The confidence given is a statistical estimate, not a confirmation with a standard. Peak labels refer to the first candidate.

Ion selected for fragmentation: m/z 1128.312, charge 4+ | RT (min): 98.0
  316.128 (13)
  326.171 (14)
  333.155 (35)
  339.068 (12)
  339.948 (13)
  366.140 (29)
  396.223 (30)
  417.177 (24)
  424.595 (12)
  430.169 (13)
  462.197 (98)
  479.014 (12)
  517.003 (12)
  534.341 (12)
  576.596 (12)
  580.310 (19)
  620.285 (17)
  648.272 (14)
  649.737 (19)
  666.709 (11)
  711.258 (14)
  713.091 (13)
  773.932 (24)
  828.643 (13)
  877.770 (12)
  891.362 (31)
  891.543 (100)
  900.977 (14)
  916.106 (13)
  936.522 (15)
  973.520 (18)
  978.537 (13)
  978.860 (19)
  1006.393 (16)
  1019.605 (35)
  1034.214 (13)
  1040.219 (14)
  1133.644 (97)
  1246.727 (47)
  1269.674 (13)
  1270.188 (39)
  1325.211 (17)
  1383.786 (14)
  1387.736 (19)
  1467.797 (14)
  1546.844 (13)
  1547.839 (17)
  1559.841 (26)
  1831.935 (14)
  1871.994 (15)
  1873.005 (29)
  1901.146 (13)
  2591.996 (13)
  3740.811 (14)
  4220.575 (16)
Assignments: y4 534.341, y7 +PFI 891.543, y8 +Q 1019.605, y9 +N 1133.644, y10 +L 1246.727, y11 +H 1383.786, y12 +Y 1546.844, y12^2 773.932, y15 +PLD 1871.994, y15^2 936.522, y21^2 1269.674, y25^3 978.537, b3 +(+57.02)-AGF 333.155, b4 +E 462.197, b5 +W 648.272, b7 +NE 891.362, b8 +D 1006.393, y22-NH3^2 1325.211, a5 620.285, internal-EW 316.128, internal-PLD 326.171, internal-PGLQ 396.223, internal-EWN 430.169, internal-PSPGLQ 580.310, y12 isotope 1547.839, y15 isotope 1873.005
Hits:
- (+57.02)-AGFEWNEDGAGTTPSPGLQPAHLTFPLDYHLNQPFIFVLR (40%)

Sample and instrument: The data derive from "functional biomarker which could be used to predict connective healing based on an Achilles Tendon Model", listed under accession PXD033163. Sample source (organism): Homo sapiens. Pulverized tendon solubilized in urea/NaCl/ProteaseMAX with bead disruption, reduced, alkylated, trypsin digested overnight, C18 cleanup; C18 EASY-spray nanoLC on Ultimate 3000 with Q Exactive HF, data-dependent HCD; label-free quantification. Sample details: material: Achilles tendon biopsy; clinical group: acute Achilles tendon rupture; method: C18 nanoLC, Q Exactive HF, data-dependent HCD. The peptides come from proteins digested with trypsin. How were the ions fragmented? By HCD.